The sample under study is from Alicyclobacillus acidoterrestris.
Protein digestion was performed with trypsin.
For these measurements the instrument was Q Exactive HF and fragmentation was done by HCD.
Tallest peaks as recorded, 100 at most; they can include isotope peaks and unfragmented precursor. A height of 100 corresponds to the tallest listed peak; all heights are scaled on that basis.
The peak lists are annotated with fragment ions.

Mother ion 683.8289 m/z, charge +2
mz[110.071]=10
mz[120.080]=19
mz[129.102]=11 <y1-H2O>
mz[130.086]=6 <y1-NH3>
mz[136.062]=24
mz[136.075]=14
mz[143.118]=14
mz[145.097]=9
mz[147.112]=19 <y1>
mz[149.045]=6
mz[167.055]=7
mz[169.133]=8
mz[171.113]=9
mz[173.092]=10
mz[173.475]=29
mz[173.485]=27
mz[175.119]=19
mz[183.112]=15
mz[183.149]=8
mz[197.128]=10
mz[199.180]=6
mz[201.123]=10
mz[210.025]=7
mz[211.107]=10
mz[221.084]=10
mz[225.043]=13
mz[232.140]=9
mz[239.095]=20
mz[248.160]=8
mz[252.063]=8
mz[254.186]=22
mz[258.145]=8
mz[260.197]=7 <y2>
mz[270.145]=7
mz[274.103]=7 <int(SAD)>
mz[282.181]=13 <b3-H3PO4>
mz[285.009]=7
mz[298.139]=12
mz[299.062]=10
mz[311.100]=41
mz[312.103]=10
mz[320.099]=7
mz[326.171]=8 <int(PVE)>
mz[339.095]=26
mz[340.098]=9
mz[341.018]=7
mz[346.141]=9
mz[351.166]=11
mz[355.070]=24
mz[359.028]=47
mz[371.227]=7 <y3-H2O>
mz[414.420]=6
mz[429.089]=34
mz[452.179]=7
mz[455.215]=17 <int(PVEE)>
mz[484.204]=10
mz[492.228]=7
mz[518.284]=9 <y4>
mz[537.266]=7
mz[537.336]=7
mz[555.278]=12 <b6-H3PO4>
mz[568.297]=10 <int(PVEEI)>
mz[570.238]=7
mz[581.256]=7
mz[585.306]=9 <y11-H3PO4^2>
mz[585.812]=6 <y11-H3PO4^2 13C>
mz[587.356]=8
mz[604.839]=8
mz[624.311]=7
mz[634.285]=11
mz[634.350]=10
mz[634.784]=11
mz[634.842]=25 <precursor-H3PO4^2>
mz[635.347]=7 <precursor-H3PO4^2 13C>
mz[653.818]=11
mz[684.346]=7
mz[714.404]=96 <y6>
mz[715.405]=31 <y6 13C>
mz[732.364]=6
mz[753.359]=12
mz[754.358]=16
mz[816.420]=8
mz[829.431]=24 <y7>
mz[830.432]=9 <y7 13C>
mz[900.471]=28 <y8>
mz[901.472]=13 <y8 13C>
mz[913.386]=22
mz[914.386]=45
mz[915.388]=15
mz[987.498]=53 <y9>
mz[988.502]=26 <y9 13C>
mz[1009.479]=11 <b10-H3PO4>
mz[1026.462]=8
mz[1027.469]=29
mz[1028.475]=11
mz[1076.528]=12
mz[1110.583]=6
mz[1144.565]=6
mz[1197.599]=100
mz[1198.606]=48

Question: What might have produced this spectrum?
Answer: VS[+79.9663]LSADPVEEIK [99%]

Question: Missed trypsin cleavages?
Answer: None were missed.

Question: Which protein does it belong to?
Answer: 4-hydroxy-3-methylbut-2-en-1-yl diphosphate synthase (flavodoxin) (ispG, T0BS43), residues 233 to 244.